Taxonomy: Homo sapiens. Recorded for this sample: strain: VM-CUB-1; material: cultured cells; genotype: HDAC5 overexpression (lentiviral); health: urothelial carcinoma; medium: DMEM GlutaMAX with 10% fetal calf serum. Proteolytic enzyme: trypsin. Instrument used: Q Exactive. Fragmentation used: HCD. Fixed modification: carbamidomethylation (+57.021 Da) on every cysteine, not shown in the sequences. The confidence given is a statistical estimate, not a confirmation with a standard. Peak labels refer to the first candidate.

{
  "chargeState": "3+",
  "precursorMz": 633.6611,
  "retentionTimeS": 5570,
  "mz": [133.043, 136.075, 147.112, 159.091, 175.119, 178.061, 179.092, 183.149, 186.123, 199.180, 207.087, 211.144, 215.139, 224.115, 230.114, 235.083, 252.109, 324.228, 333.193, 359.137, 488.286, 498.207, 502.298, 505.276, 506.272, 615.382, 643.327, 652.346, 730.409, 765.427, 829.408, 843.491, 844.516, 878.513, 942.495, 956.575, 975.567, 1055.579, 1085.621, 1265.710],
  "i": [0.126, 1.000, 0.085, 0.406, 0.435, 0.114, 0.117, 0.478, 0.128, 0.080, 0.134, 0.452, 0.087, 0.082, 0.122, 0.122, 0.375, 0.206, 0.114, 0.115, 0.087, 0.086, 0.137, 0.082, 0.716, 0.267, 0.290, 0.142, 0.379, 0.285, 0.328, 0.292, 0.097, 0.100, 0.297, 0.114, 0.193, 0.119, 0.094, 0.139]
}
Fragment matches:
y1 175.119
y4 506.272
y5 643.327
y6 829.408
y7 942.495
y8 1055.579
y10 1265.710
b3 359.137
a1 133.043
PL-CO internal 183.149
PL internal 211.144
TQ internal 230.114
PLI internal 324.228
imm(Y) 136.075
imm(W) 159.091
Possible peptides:
1. CPTQFPLILWHPYAR (confidence 99%)
Calculated monoisotopic mass: 1897.9661 Da | Backbone bonds with an ion: 8 of 14 | Species: Homo sapiens | Residues the ladder does not order: C1-T3, Q4-F5, P6-L7, P12-A14